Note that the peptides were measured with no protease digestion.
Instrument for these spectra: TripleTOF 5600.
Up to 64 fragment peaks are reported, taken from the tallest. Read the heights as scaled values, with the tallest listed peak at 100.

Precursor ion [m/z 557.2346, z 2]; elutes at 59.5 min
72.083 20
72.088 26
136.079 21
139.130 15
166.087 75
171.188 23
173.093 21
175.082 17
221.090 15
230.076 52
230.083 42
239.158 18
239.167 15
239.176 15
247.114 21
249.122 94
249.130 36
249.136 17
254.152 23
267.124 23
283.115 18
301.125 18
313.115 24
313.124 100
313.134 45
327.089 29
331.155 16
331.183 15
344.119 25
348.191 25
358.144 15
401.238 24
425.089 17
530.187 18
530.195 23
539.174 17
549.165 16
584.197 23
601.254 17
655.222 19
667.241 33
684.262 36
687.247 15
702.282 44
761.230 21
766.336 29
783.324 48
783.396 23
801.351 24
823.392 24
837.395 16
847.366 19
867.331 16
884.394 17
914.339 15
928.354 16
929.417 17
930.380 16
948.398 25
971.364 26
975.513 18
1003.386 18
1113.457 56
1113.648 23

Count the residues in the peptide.
9 residues.

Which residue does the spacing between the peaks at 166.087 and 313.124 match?
The spacing comes out at 147.037. That corresponds to methionine (M) with oxidation, residue mass 147.035.

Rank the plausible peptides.
NDNWATVM(+15.99)F - 99%

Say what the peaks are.
Imm-V = 72.083 | y(1) = 166.087 | b(2) = 230.076 | y(2)-CH4SO = 249.122 | y(2) = 313.124 | b(3)-NH3 = 327.089 | b(3) = 344.119 | y(3)-CH4SO = 348.191 | b(4) = 530.195 | b(5)-NH3 = 584.197 | b(6)-H2O = 684.262 | b(6) = 702.282 | b(7)-H2O = 783.324 | b(7) = 801.351 | y(7) = 884.394 | b(8)-H2O = 930.380 | b(8) = 948.398 | precursor = 1113.457

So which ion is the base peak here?
That's y(2) at m/z 313.124, in other words the last 2 residues (MF), charge 1+.

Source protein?
Neutrophil cytosol factor 2 (NCF2, P19878), residues 274 to 282.

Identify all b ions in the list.
b2, b3, b4, b6, b7 and b8.